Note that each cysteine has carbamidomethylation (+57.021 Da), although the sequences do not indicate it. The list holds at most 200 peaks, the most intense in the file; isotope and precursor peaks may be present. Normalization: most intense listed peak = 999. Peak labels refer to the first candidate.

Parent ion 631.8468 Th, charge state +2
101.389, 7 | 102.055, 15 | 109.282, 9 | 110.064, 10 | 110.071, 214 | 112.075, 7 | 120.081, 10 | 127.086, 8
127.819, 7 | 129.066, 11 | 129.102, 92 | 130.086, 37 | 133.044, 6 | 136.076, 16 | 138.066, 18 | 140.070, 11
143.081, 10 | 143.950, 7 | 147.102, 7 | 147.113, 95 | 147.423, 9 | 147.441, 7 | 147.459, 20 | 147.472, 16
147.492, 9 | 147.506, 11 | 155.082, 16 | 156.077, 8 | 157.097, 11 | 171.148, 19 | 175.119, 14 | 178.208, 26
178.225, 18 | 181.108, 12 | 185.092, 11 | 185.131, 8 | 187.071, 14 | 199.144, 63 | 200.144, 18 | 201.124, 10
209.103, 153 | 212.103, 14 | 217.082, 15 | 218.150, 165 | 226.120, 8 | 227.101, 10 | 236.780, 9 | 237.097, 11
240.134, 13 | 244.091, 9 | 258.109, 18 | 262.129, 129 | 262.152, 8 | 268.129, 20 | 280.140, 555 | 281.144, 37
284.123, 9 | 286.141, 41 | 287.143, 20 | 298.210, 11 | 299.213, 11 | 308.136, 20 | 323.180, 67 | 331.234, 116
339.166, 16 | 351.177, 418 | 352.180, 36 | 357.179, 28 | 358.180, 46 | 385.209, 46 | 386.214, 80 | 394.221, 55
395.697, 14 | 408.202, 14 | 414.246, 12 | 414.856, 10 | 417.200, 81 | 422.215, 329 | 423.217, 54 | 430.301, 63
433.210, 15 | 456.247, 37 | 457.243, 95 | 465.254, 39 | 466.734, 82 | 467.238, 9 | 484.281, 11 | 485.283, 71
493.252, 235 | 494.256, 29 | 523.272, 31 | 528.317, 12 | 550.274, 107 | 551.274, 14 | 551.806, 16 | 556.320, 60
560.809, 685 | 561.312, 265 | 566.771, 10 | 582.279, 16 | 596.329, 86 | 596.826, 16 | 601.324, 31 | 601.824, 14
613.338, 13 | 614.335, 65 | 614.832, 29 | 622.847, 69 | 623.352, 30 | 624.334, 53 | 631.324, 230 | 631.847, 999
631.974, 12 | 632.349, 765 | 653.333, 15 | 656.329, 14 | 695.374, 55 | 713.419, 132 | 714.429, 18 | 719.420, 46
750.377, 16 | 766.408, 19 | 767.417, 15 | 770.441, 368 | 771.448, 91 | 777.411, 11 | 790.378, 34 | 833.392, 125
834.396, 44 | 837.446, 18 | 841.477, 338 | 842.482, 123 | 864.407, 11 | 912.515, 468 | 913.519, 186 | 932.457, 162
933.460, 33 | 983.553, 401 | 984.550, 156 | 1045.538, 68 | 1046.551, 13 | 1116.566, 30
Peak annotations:
631.847 prec^2
632.349 prec^2 isotope
560.809 y12^2
280.140 b3
912.515 y10
351.177 b4
983.553 y11
770.441 y8
841.477 y9
422.215 b5
561.312 y12^2 isotope
493.252 b6
110.071 imm(H)
913.519 y10 isotope
218.150 y2
932.457 b11
984.550 y11 isotope
209.103 internal AH
713.419 y7
262.129 b3-18
833.392 b10
842.482 y9 isotope
331.234 y3
550.274 b7
147.113 y1
129.102 y1-18
771.448 y8 isotope
596.329 y13^2
466.734 b11^2
417.200 b10^2
1045.538 b12
323.180 a4
430.301 y4
394.221 a5
423.217 b5 isotope
834.396 b10 isotope
286.141 internal GEV
465.254 a6
281.144 b3 isotope
130.086 y1-17
352.180 b4 isotope
933.460 b11 isotope
523.272 b12^2
494.256 b6 isotope
268.129 internal GEV-18
714.429 y7 isotope
596.826 y13^2 isotope
551.806 y12-18^2
155.082 internal GP
102.055 imm(E)
187.071 internal GE
551.274 b7 isotope
212.103 internal GPG
1046.551 b12 isotope
181.108 internal AH-28
129.066 internal AG
201.124 y2-17
143.081 b2
467.238 b11^2 isotope
284.123 internal PGE
185.131 internal LA
127.086 internal GP-28
226.120 internal AGP
Best match: AAHAAAGPGEVLAK
Confidence: very high, 99%
Modified residues: none
Molecular formula: C55H91N17O17
Calculated monoisotopic mass: 1261.6779 Da
Explained intensity: 82%
Bonds covered: 11 of 13
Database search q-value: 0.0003
Stretches of unproven order: P8-E10

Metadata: The sample: run type: standard; material: synthetic tryptic peptide pool. MS/MS on Orbitrap Fusion ETD, fragmentation by HCD. Source: synthetic peptides.